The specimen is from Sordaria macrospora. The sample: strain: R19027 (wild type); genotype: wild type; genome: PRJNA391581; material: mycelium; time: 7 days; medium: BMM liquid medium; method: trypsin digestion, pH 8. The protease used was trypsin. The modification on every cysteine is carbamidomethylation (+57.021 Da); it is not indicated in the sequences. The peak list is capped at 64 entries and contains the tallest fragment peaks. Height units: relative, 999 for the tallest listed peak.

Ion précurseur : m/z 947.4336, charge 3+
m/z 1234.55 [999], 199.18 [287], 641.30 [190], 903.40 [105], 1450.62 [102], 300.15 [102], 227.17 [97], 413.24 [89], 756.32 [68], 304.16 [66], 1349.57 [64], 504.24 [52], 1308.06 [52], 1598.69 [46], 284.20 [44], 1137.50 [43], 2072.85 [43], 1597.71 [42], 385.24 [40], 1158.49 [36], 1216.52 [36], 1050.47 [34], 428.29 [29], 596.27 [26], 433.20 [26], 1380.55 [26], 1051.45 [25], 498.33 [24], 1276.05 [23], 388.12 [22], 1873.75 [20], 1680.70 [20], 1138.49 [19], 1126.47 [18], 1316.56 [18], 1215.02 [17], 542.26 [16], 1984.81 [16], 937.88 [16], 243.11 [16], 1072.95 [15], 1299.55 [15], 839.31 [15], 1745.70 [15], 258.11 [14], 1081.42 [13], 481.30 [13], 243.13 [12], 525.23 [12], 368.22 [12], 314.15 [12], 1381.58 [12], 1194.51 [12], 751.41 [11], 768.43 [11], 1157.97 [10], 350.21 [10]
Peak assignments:
* 304.16 = y(2)
* 433.20 = y(3)
* 504.24 = y(4)
* 641.30 = y(5)
* 756.32 = y(6)
* 903.40 = y(7)
* 1050.47 = y(8)
* 1137.50 = y(9)
* 1234.55 = y(10)
* 1349.57 = y(11)
* 1450.62 = y(12)
* 1597.71 = y(13)
* 1873.75 = y(15)
* 2072.85 = y(17)
* 1157.97 = y(20)^2+
* 227.17 = b(2)
* 284.20 = b(3)
* 413.24 = b(4)
* 768.43 = b(8)
* 1216.52 = y(10)-H2O
* 1984.81 = y(16)-NH3
* 751.41 = b(8)-NH3
* 199.18 = a(2)
* 385.24 = a(4)
* 243.11 = int. GNA
* 243.13 = int. EL
* 258.11 = int. QE
* 300.15 = int. IGE
* 314.15 = int. GNAA
Proposed sequence: LIGELGNAAQEM(ox)FTDPSFFDHAEER
ID confidence: secure, 99%
Alternative assignments: none in contention
PTMs: oxidation on M12
Chemical formula: C124H182N32O43S
Mass error: +1.1 ppm
Matched intensity: 82%
Bond coverage: 18 of 24
Source protein: HAM1-like N-terminal domain-containing protein (SMACR_08338, A0A8S8ZQS4)
Location: 336-360
Precursor neutral mass: 2839.279 Da